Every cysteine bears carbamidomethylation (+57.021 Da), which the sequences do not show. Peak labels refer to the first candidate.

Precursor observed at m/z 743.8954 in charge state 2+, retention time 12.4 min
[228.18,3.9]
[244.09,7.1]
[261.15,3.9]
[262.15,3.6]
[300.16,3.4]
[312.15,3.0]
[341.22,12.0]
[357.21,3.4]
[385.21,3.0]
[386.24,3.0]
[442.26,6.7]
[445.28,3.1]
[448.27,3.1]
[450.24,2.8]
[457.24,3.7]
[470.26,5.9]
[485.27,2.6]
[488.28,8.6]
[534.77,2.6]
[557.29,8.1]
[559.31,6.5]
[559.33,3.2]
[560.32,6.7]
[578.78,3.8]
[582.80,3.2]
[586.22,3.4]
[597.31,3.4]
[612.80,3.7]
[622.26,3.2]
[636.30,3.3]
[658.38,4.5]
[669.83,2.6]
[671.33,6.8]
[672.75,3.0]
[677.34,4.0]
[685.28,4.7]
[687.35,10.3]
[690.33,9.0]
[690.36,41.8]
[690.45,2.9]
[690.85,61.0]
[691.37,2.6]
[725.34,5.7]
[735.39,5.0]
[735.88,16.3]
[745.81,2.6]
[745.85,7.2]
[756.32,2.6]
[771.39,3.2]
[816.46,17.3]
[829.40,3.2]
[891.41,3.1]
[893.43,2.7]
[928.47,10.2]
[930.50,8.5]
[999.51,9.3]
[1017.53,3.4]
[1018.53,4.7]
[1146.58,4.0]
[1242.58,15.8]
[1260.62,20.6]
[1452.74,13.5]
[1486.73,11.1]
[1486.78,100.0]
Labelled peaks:
y2	261.15
b3	341.22
y3-NH3	357.21
a4	442.26
y9-NH3^2	457.24
b4	470.26
y4	488.28
b5	557.29
y5	559.31
y6	658.38
b6	671.33
y13^2	687.35
b7-NH3	725.34
precursor-NH3^2	735.39
y8	816.46
b8	829.40
b9	928.47
y9	930.50
b10	999.51
y10	1017.53
y11	1146.58
y12	1260.62
precursor	1486.78
Candidate: LLNESNASVANINK
Certainty: very high
PTMs: none
Molecular formula: C62H107N19O23
Calculated mass: 1485.7787 Da
Neutral mass: 1485.776 Da
Residues whose order the peaks leave open: A7-S8, N11-I12, N13-K14

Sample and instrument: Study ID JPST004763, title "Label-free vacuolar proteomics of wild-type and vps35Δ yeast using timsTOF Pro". Source organism: Saccharomyces cerevisiae. Vacuoles were isolated from wild-type and vps35 deletion Saccharomyces cerevisiae grown to stationary phase and analysed by label-free proteomics. The aim was to identify retromer cargoes that accumulate in vacuoles when the retromer subunit Vps35 is missing. Recorded for this sample: strain: BY4741; material: isolated vacuoles; genotype: vps35 deletion; time: stationary phase. The digestion used trypsin. Instrument = timsTOF Pro.